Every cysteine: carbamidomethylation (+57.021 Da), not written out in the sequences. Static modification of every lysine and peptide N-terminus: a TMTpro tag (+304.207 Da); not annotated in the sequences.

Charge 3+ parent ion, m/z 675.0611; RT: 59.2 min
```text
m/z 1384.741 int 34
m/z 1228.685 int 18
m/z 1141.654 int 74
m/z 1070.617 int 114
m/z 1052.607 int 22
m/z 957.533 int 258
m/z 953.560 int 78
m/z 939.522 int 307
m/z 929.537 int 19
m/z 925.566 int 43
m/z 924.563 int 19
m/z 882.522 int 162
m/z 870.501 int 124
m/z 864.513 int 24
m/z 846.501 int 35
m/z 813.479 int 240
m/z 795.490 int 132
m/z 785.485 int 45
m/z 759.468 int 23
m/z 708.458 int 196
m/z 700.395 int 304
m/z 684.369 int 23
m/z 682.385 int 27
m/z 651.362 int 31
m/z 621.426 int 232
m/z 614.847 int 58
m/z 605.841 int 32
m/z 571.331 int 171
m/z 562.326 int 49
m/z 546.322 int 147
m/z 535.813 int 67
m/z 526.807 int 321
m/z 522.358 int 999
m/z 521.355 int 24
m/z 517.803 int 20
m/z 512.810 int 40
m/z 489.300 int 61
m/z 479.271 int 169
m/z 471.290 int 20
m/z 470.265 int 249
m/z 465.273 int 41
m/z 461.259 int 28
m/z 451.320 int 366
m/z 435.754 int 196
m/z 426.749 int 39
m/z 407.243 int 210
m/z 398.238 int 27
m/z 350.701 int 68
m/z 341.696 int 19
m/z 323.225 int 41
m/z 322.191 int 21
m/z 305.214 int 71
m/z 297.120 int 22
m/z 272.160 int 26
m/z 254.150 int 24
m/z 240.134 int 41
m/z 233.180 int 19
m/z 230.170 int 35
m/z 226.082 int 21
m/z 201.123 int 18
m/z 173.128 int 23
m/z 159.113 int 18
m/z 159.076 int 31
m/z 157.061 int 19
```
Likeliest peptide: PSGPGLGSLASSSVAK
Confidence: 99%
Chemical formula: C76[13C]14H153N19[15N]4O28 | Error: +0.4 ppm | Intensity explained: 65% | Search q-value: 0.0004 | Taxon: Mus musculus | Order taken from the database: P1-S2, P4-G5
Assignments:
int(AS)	159.076
int(SL-28)	173.128
int(SL)	201.123
int(SLA-18)	254.150
int(SLA)	272.160
tag ion	305.214
y(1)	451.320
b(2)-18	471.290
b(2)	489.300
y(2)	522.358
b(3)	546.322
y(3)	621.426
b(5)-18	682.385
b(5)	700.395
y(4)	708.458
a(6)	785.485
y(5)	795.490
b(6)	813.479
y(6)-18	864.513
b(7)	870.501
y(6)	882.522
a(8)	929.537
b(8)-18	939.522
y(7)	953.560
b(8)	957.533
b(9)-18	1052.607
b(9)	1070.617
b(10)	1141.654
b(11)	1228.685
b(13)-18	1384.741

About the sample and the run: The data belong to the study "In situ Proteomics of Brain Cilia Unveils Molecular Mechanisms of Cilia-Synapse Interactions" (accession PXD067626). Sample organism: Mus musculus. Sample conditions: extract: streptavidin-enriched biotinylated proteins; fraction: fraction 10. Protease: trypsin. Fragmentation method: HCD.